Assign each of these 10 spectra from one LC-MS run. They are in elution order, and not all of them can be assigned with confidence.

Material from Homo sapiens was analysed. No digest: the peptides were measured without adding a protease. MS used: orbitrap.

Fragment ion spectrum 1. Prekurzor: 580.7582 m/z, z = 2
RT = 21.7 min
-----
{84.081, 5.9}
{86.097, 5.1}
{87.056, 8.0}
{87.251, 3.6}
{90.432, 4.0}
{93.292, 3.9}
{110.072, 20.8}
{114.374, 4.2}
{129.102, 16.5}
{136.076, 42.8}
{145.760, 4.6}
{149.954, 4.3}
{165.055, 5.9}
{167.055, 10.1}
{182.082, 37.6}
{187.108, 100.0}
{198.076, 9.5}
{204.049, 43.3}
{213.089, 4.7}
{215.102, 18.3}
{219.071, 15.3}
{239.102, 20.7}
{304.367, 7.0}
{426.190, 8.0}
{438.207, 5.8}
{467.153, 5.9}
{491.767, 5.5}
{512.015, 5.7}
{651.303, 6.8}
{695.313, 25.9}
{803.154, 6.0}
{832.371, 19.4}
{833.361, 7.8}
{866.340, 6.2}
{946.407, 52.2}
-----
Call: DVNHRDNAGY (confidence 0.95)
Molecular formula: C47H69N17O18 | Monoisotopic mass: 1159.5006 Da | Precursor mass error: +1.0 ppm | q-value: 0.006
Annotated peaks: a2+ 187.108 | y8+ 946.407 | Imm-Y 136.076 | y1+ 182.082 | y6+ 695.313 | Imm-H 110.072 | y2+ 239.102 | y7+ 832.371 | b2+ 215.102 | Imm-N 87.056 | b7++ 426.190 | b7-H2O+ 833.361

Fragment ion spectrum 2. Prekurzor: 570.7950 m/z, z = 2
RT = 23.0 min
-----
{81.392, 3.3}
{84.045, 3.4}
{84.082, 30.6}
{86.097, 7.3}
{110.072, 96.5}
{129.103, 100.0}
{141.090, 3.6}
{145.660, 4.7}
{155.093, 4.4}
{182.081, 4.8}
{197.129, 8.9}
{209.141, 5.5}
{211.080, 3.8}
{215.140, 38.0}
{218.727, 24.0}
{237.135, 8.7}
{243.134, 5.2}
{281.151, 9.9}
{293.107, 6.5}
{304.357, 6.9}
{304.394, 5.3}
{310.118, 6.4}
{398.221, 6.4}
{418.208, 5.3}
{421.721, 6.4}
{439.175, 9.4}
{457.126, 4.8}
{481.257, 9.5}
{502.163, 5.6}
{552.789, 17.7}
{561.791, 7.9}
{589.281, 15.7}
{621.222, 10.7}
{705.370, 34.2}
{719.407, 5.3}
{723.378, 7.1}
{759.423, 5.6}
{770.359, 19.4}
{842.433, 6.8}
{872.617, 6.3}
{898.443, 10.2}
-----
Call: EIKGASHHVY (confidence 0.90)
Molecular formula: C51H77N15O15 | Monoisotopic mass: 1139.5724 Da | Precursor mass error: +2.7 ppm | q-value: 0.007 | From protein: (Lyso)-N-acylphosphatidylethanolamine lipase (ABHD4, Q8TB40) | Organism: Homo sapiens
Annotated peaks: Imm-H 110.072 | a2+ 215.140 | b7-H2O+ 705.370 | Imm-K-NH3 84.082 | y7+ 770.359 | y2+ 281.151 | int HV 237.135 | precursor-H2O++ 561.791 | Imm-L/I 86.097 | b7+ 723.378 | b8-H2O+ 842.433 | b8-H2O++ 421.721 | int HV-CO 209.141 | y3+ 418.208 | b2+ 243.134 | y1+ 182.081 | Imm-E-H2O 84.045

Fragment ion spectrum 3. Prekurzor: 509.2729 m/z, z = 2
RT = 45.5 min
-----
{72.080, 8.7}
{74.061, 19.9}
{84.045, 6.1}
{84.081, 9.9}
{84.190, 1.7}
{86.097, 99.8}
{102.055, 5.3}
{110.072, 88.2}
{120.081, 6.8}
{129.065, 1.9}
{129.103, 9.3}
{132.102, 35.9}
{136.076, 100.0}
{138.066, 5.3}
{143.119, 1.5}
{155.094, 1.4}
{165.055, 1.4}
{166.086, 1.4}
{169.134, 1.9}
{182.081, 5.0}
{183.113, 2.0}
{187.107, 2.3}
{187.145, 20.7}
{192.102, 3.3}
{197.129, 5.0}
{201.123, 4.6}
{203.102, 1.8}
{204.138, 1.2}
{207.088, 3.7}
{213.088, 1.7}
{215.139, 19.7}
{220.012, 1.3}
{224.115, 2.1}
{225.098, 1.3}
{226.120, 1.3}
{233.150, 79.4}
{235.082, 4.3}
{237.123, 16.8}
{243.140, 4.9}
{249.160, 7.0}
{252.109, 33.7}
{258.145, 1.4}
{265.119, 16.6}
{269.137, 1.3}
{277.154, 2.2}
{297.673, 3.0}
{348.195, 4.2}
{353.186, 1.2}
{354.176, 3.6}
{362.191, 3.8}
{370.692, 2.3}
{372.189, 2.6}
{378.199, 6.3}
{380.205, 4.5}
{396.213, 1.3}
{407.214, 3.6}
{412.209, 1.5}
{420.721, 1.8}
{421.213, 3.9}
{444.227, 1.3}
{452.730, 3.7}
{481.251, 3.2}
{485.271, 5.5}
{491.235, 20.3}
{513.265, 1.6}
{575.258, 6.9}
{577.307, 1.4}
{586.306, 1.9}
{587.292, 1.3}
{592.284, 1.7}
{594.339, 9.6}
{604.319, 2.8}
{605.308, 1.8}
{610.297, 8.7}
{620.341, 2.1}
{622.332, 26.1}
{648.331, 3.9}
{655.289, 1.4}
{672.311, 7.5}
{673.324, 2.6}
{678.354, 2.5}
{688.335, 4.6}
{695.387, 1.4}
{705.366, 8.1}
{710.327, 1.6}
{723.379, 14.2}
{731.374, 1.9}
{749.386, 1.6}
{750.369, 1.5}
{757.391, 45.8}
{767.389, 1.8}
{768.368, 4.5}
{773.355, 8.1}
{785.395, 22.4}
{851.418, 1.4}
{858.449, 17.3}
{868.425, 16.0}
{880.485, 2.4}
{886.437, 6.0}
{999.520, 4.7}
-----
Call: HNKEIYTI (confidence 0.90)
Molecular formula: C46H72N12O14 | Monoisotopic mass: 1016.5291 Da | Precursor mass error: +2.1 ppm | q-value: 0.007
Annotated peaks: Imm-Y 136.076 | Imm-L/I 86.097 | Imm-H 110.072 | y2+ 233.150 | y1+ 132.102 | b2+ 252.109 | b5+ 622.332 | b6+ 785.395 | b4-H2O+ 491.235 | Imm-T 74.061 | y2-H2O+ 215.139 | a7+ 858.449 | int YT-CO 237.123 | int YT 265.119 | b7-H2O+ 868.425 | Imm-K-NH3 84.081 | a5+ 594.339 | int IY-CO 249.160 | y3-H2O+ 378.199 | Imm-E-H2O 84.045 | b7+ 886.437 | int NKEI 485.271 | Imm-E 102.055 | b6-NH3+ 768.368 | b3+ 380.205 | b2-NH3+ 235.082 | b3-H2O+ 362.191 | int NKE-H2O 354.176 | b5-H2O+ 604.319 | int NKE 372.189 | y7+ 880.485 | int IY 277.154 | a2+ 224.115 | b5-NH3+ 605.308 | b6-H2O+ 767.389 | int KE 258.145 | y3+ 396.213

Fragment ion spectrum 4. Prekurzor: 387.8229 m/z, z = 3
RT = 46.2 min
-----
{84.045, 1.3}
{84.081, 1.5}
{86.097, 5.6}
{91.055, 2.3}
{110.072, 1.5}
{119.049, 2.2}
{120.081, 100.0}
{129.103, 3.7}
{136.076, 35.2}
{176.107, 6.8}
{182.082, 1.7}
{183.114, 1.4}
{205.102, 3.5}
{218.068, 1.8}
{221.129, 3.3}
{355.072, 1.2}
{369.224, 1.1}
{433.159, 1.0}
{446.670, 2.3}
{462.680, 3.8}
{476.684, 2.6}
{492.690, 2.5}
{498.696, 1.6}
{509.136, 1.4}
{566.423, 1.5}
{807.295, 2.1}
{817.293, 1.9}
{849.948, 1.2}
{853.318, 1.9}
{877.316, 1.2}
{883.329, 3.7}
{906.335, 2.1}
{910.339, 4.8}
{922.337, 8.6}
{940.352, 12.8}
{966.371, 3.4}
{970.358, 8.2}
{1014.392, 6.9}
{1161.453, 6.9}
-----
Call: no reliable match

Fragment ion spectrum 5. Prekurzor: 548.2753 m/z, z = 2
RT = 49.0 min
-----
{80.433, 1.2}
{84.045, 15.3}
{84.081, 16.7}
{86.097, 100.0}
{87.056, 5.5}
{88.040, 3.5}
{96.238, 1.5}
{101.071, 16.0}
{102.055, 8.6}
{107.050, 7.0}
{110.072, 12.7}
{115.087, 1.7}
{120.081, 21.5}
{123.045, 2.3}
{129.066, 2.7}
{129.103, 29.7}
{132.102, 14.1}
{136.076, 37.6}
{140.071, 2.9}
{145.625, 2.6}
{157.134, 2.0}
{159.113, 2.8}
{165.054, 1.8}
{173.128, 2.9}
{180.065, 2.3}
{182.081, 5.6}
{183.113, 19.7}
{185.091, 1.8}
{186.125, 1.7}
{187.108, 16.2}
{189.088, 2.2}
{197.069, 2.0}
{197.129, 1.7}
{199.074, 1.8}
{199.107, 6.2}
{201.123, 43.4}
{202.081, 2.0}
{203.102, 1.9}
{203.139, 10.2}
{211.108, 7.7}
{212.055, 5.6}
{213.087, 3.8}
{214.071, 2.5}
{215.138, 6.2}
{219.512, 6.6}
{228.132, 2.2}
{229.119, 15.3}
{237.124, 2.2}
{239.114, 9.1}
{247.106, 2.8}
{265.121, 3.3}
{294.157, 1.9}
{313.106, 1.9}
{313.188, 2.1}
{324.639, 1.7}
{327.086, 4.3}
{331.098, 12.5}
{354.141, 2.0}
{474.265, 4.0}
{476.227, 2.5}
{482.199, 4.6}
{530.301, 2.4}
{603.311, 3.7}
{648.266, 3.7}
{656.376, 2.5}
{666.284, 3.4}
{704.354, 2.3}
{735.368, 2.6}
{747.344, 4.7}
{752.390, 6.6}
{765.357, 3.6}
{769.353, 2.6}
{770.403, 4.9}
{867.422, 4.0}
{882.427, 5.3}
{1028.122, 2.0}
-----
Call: THDQPSVQAL (confidence 0.98)
Molecular formula: C46H74N14O17 | Monoisotopic mass: 1094.5356 Da | Precursor mass error: +0.4 ppm | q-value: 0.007 | From protein: Serine/threonine-protein kinase BRSK1 (BRSK1, Q8TDC3) | Organism: Homo sapiens
Annotated peaks: Imm-L/I 86.097 | Imm-Q 101.071 | Imm-Q-NH3 84.045 | y1+ 132.102 | Imm-H 110.072 | y2+ 203.139 | b2+ 239.114 | b7-H2O+ 747.344 | b4+ 482.199 | b7+ 765.357 | Imm-D 88.040 | b6+ 666.284 | y3-H2O+ 313.188 | b3+ 354.141 | b6-H2O++ 324.639

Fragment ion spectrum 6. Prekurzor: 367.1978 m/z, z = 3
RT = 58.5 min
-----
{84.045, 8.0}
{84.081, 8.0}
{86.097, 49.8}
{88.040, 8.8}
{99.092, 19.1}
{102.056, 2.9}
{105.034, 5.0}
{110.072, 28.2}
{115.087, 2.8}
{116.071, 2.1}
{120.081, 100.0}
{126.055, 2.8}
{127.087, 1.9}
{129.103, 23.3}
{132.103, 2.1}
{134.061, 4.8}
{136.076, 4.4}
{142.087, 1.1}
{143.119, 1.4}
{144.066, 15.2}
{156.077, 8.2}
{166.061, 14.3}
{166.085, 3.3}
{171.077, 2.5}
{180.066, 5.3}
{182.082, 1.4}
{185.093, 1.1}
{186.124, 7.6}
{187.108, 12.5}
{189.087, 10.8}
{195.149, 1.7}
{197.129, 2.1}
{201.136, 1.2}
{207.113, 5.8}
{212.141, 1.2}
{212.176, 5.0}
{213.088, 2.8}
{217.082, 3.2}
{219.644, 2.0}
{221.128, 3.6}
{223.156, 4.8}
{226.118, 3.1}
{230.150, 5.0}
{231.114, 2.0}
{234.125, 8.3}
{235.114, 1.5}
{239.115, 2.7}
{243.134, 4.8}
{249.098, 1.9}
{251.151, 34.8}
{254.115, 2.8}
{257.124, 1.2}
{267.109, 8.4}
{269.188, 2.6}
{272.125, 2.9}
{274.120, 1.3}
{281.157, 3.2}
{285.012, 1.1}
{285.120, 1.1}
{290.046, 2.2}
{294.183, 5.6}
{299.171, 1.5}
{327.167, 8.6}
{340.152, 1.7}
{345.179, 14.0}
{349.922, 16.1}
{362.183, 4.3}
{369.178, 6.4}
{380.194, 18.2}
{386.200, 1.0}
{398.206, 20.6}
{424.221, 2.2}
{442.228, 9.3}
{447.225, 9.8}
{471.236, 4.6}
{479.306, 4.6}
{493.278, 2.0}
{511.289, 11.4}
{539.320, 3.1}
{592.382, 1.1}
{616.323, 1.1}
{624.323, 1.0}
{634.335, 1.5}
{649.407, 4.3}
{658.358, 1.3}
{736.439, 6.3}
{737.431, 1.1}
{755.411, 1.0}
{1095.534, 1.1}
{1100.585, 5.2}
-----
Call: TKDPFIHEI (confidence 0.98)
Molecular formula: C51H78N12O15 | Monoisotopic mass: 1098.5710 Da | Precursor mass error: +0.6 ppm | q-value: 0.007 | From protein: Armadillo repeat-containing X-linked protein 5 (ARMCX5, Q6P1M9) | Organism: Homo sapiens
Annotated peaks: Imm-F 120.081 | Imm-L/I 86.097 | int IH 251.151 | Imm-H 110.072 | y3+ 398.206 | y3-H2O+ 380.194 | b3+ 345.179 | y4+ 511.289 | b4+ 442.228 | Imm-D 88.040 | b3-H2O+ 327.167 | int HE 267.109 | Imm-E-H2O 84.045 | Imm-K-NH3 84.081 | b2+ 230.150 | y2-H2O+ 243.134 | int IH-CO 223.156 | Imm-E 102.056 | int DP 213.088 | int HE-CO 239.115 | b4-H2O+ 424.221 | y1+ 132.103 | y4-H2O+ 493.278 | int HE-H2O 249.098 | y5+ 658.358 | b2-H2O+ 212.141 | int DP-CO 185.093 | y6+ 755.411

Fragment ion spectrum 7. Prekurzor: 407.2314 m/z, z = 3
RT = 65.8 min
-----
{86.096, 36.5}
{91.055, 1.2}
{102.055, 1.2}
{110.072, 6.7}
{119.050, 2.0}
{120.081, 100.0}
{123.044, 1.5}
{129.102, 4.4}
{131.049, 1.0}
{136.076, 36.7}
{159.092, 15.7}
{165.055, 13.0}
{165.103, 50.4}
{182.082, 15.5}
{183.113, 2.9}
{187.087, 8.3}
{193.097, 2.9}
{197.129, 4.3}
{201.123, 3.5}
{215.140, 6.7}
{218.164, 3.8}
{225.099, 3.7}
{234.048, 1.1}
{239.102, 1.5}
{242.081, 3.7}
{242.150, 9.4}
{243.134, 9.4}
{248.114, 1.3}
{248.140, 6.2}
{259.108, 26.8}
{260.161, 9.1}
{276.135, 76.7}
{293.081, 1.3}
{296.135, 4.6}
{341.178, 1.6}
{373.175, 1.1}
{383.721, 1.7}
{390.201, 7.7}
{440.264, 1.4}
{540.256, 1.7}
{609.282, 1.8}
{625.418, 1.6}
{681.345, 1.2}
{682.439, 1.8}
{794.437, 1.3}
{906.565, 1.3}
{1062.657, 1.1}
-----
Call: no confident match

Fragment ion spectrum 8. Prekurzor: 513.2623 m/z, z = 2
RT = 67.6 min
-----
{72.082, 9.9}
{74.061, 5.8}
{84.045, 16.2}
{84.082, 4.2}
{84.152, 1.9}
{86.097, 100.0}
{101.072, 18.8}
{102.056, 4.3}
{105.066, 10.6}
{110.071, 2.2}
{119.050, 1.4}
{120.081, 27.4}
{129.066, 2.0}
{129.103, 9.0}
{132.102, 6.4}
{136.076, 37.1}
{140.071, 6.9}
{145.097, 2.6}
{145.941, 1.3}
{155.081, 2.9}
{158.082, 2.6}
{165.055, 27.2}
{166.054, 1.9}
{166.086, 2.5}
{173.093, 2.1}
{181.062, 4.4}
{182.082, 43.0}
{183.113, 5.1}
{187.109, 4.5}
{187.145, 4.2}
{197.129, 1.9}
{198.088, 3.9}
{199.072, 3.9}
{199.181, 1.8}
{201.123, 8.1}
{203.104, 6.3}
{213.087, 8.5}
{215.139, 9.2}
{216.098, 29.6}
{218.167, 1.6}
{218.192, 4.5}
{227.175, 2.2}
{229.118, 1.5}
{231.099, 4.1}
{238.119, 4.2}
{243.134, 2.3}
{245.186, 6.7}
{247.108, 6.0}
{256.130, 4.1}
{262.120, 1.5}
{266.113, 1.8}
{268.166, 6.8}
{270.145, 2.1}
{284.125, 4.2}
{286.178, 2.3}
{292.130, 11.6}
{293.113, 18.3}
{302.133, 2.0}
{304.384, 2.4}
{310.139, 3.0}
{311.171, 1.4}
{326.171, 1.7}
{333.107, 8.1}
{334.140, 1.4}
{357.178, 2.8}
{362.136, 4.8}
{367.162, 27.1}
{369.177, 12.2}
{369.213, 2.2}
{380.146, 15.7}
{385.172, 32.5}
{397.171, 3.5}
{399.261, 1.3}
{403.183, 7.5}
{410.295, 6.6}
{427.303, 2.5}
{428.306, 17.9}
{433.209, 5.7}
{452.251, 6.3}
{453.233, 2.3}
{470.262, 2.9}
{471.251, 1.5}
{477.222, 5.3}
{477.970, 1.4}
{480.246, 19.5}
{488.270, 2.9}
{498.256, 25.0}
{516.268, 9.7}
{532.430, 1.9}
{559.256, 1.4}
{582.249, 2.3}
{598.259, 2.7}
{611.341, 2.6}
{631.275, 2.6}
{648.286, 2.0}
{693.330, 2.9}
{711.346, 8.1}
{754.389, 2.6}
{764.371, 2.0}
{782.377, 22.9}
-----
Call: ETATIISQY (confidence 0.98)
Molecular formula: C45H72N10O17 | Monoisotopic mass: 1024.5077 Da | Precursor mass error: +2.3 ppm | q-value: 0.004 | From protein: Nectin-3 (NECTIN3, Q9NQS3) | Organism: Homo sapiens
Annotated peaks: Imm-L/I 86.097 | y1+ 182.082 | Imm-Y 136.076 | b4-H2O+ 385.172 | b5-H2O+ 498.256 | Imm-Q 101.072 | y2-NH3+ 293.113 | Imm-E-H2O 84.045 | y3-NH3+ 380.146 | y2-H2O+ 292.130 | b5+ 516.268 | b2-H2O+ 213.087 | b4+ 403.183 | int ATI-H2O 268.166 | a2+ 203.104 | Imm-T 74.061 | a1+ 102.056 | b3-H2O+ 284.125 | b2+ 231.099 | y3+ 397.171 | y2+ 310.139 | a5+ 488.270 | b6-H2O+ 611.341 | int ATI 286.178 | b3+ 302.133 | int ATII 399.261

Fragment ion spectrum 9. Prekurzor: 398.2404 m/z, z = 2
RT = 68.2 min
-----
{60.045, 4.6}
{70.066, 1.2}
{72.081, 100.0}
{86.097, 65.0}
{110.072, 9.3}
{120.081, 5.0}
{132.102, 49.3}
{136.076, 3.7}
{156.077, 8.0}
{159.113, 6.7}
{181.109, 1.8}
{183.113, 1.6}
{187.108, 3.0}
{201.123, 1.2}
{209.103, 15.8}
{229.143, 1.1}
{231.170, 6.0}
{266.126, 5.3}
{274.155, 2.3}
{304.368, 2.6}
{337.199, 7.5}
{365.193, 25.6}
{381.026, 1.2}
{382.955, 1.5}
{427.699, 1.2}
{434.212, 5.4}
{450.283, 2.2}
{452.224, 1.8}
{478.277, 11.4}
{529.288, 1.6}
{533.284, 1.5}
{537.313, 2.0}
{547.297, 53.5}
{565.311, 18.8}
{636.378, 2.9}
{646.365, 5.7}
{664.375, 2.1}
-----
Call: HAGVISVL (confidence 0.95)
Molecular formula: C36H62N10O10 | Monoisotopic mass: 794.4650 Da | Precursor mass error: +1.5 ppm | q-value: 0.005 | From protein: Ragulator complex protein LAMTOR5 (LAMTOR5, O43504) | Organism: Homo sapiens
Annotated peaks: Imm-V 72.081 | Imm-L/I 86.097 | b6-H2O+ 547.297 | y1+ 132.102 | b4+ 365.193 | b6+ 565.311 | b2+ 209.103 | b5+ 478.277 | Imm-H 110.072 | a4+ 337.199 | int SV-CO 159.113 | y2+ 231.170 | b7-H2O+ 646.365 | b3+ 266.126 | Imm-S 60.045 | int SV 187.108 | b6-H2O++ 274.155 | a5+ 450.283 | b7+ 664.375 | a6+ 537.313 | a2+ 181.109 | int IS-H2O 183.113 | int IS 201.123

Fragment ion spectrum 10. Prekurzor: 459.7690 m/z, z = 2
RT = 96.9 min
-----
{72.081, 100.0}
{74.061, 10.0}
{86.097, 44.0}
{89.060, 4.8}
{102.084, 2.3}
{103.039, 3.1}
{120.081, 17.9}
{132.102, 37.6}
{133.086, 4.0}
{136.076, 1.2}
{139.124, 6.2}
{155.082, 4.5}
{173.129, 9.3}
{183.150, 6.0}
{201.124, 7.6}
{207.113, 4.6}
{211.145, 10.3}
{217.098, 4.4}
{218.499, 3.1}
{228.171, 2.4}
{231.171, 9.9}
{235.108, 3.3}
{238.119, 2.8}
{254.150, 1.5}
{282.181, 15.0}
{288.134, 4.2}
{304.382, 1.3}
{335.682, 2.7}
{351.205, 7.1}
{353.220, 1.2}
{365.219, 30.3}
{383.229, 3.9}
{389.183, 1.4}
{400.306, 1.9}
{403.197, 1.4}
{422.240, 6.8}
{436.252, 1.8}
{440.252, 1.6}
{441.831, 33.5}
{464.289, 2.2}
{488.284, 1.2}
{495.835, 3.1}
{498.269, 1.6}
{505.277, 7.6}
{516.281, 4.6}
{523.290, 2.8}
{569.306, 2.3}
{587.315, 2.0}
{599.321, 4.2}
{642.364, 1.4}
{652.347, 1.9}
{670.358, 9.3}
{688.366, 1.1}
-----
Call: FSAPLATVL (confidence 0.95)
Molecular formula: C44H71N9O12 | Monoisotopic mass: 917.5222 Da | Precursor mass error: +1.3 ppm | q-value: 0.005 | From protein: Monocarboxylate transporter 7 (SLC16A6, O15403) | Organism: Homo sapiens
Annotated peaks: Imm-V 72.081 | Imm-L/I 86.097 | y1+ 132.102 | Imm-F 120.081 | int APL 282.181 | int PL 211.145 | Imm-T 74.061 | y2+ 231.171 | int TV-CO 173.129 | b7-H2O+ 670.358 | int TV 201.124 | int PL-CO 183.150 | a2+ 207.113 | b5+ 516.281 | b2-H2O+ 217.098 | b3-H2O+ 288.134 | int PLAT 383.229 | b2+ 235.108 | b6-H2O+ 569.306 | b6+ 587.315 | b5-H2O+ 498.269 | b4+ 403.197 | a5+ 488.284 | int APLA 353.220 | b7+ 688.366